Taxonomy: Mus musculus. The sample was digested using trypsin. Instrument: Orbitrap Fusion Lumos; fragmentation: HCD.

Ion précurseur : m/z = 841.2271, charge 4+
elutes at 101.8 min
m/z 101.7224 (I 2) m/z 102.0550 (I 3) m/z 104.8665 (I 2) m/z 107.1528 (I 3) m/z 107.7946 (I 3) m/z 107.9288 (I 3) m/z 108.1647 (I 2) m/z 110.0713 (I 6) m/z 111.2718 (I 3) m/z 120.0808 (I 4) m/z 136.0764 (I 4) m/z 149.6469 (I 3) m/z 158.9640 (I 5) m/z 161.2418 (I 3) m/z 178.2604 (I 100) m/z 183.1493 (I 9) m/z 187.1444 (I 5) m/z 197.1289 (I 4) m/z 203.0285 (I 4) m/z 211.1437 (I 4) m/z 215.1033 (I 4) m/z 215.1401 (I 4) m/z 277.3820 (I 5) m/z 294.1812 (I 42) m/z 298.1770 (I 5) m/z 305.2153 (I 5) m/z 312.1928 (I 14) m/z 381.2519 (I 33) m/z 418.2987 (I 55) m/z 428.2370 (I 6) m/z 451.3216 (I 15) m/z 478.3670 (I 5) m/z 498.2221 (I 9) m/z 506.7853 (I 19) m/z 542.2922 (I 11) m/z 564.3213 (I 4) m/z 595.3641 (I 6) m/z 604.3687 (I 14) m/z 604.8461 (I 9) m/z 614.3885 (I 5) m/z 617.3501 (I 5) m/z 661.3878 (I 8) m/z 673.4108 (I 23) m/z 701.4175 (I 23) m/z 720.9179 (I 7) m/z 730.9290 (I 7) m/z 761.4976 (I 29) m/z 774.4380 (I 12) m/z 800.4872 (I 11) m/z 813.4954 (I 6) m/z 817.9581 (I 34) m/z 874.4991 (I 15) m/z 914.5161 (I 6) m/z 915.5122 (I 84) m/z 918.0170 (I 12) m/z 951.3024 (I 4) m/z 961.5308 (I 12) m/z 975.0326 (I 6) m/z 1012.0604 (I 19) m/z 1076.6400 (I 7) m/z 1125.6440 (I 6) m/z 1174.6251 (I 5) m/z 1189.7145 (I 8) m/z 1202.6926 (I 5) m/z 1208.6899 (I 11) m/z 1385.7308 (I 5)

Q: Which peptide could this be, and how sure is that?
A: [TMTpro]-IPADVDPLTITSSLSSDGVLTVN[Deamidated]GPRK[TMTpro]
Posterior probability: 98%

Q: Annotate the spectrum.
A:
* 183.1493 = internal PL-CO
* 187.1444 = internal LT-CO
* 197.1289 = internal LT-H2O
* 211.1437 = internal PL
* 215.1033 = internal DV
* 215.1401 = internal LT
* 294.1812 = internal PLT-H2O
* 305.2153 = intact tag
* 312.1928 = internal PLT
* 381.2519 = y4++
* 418.2987 = b1
* 451.3216 = y1
* 498.2221 = internal PADVD
* 595.3641 = y8++
* 673.4108 = y10++
* 701.4175 = b4
* 730.9290 = y11++
* 761.4976 = y4
* 774.4380 = y12++
* 800.4872 = b5
* 817.9581 = y13++
* 874.4991 = y14++
* 915.5122 = b6
* 918.0170 = y15++
* 961.5308 = y16++
* 1012.0604 = y17++
* 1076.6400 = y7
* 1125.6440 = b8
* 1189.7145 = y8
* 1208.6899 = b9-H2O

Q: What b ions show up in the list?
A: b1, b4, b5, b6 and b8.